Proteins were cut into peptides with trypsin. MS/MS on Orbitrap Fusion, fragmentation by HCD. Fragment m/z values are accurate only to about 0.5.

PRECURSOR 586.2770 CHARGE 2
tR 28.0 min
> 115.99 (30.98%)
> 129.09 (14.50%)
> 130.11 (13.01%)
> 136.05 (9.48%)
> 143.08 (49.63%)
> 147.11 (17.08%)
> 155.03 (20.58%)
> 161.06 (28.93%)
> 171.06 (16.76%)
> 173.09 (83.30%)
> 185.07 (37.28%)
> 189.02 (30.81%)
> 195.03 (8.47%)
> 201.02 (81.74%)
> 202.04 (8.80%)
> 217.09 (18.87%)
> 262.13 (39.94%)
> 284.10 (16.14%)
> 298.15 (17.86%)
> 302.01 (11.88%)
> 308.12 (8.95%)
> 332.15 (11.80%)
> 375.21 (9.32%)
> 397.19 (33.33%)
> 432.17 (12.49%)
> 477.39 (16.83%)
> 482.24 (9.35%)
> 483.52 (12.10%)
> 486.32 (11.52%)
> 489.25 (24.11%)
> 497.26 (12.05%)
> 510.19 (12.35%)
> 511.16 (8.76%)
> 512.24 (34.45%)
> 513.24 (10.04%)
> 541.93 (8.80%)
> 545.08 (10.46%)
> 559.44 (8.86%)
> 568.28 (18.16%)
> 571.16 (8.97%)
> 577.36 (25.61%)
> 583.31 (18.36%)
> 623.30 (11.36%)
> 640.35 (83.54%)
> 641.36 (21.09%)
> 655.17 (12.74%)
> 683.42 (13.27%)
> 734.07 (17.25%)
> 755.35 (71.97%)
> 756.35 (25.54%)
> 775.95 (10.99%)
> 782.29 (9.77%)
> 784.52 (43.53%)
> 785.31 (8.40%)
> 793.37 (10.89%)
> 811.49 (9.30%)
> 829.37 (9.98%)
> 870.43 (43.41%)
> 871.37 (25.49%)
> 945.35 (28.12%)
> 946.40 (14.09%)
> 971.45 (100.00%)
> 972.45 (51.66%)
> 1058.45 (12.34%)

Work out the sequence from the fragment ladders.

The 2+ precursor ion, m/z 586.2770, has neutral mass 1170.539 Da.

Reading the y ions from the C-terminus, with water plus a proton (19.018) as the start:
y 185.07: +166.05 = an open gap
y 298.15: +113.08 = L/I
y 397.19: +99.04 = V
y 512.24: +115.05 = D
y 583.31: +71.07 = A
y 640.35: +57.04 = G
y 755.35: +115.00 = D
y 870.43: +115.08 = D
y 971.45: +101.02 = T
What is left from the last y ion to MH+: 200.10 = a gap that may be A + E, or L/I + S, or T + V (this step gives no order)

Series: b; read from: N-terminus; start: a proton (1.007):
b2 201.02: +200.01 = a gap that may be A + E, or L/I + S, or T + V (this step gives no order)
b3 302.01: +100.99 = T

Combined: [200.01]TDDGADVL[166.05]. These steps give only the mass of each gap. Read L as L or I.

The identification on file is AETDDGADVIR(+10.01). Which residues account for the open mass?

- AE: calculated 200.080, observed 200.01
- R(+10.01): calculated 166.109, observed 166.05
Whole peptide: calculated 1170.539 Da, measured 1170.539.

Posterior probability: 0.99
Ions assigned: 185.07 [y1] | 298.15 [y2] | 397.19 [y3] | 512.24 [y4] | 583.31 [y5] | 640.35 [y6] | 755.35 [y7] | 870.43 [y8] | 971.45 [y9] | 486.32 [y9^2] | 201.02 [b2] | 302.01 [b3] | 623.30 [y6-NH3] | 284.10 [b3-H2O] | 571.16 [b6-H2O] | 173.09 [a2] | 577.36 [precursor-H2O^2] | 513.24 [y4 isotope] | 641.36 [y6 isotope] | 756.35 [y7 isotope] | 871.37 [y8 isotope] | 972.45 [y9 isotope]